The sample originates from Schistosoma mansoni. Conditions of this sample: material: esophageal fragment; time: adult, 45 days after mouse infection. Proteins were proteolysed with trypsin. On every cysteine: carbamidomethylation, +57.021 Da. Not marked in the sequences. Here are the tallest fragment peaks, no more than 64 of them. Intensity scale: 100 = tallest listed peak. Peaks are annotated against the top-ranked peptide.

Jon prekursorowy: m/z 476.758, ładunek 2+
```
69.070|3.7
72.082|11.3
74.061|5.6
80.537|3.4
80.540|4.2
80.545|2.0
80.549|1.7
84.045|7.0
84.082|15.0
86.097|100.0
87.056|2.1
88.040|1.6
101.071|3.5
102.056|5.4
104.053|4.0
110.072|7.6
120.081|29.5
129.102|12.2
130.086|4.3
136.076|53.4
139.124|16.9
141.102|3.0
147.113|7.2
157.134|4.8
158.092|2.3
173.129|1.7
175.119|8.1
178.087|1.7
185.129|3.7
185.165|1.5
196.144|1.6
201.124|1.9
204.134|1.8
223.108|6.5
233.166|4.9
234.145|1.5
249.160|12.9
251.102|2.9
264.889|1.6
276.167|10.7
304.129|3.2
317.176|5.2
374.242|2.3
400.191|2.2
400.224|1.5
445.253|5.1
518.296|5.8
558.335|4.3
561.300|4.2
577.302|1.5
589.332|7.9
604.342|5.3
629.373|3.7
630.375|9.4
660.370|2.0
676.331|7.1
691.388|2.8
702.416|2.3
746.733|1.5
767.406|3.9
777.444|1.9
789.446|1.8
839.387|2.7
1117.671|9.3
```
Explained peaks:
K-NH3 immonium: 84.082
L/I immonium: 86.097
y1-H2O: 129.102
y1-NH3: 130.086
Y immonium: 136.076
y1: 147.113
int. LA-CO: 157.134
int. SL-CO: 173.129
int. LA: 185.129
int. SL: 201.124
y2: 204.134
a2: 223.108
b2: 251.102
y4: 374.242
y6: 518.296
y7: 589.332
y8: 702.416
y9: 789.446
Possible peptides:
1. YSLAGSGLGK | 99%
Monoisotopic mass: 951.5025 Da | Matched intensity: 50% | Cleavages seen: 7 of 9 | From protein: Putative phosphatidylinositol-binding clathrin assembly protein (A0A3Q0KRJ1) | Position in protein: 31-40 | Measured neutral mass: 951.501 Da